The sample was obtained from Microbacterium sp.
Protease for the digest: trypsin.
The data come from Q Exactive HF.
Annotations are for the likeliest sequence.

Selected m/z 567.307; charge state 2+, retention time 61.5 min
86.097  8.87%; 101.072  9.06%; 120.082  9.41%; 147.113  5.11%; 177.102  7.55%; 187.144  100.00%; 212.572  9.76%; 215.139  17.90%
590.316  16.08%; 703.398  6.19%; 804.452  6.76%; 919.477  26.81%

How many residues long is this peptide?
11 residues long.

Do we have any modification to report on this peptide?
None to report.

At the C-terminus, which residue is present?
Lysine, K.

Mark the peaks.
m/z 147.11: y1
m/z 590.32: y6
m/z 703.40: y7
m/z 804.45: y8
m/z 919.48: y9
m/z 215.14: b2
m/z 187.14: a2
m/z 86.10: Imm-L/I

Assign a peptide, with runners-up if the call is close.
TLDTLGSLEGK
Probability correct: 99%
Not ruled out: none

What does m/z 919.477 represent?
The identity of the m/z 919.477 peak is y9: the last 9 residues (DTLGSLEGK), charge 1+.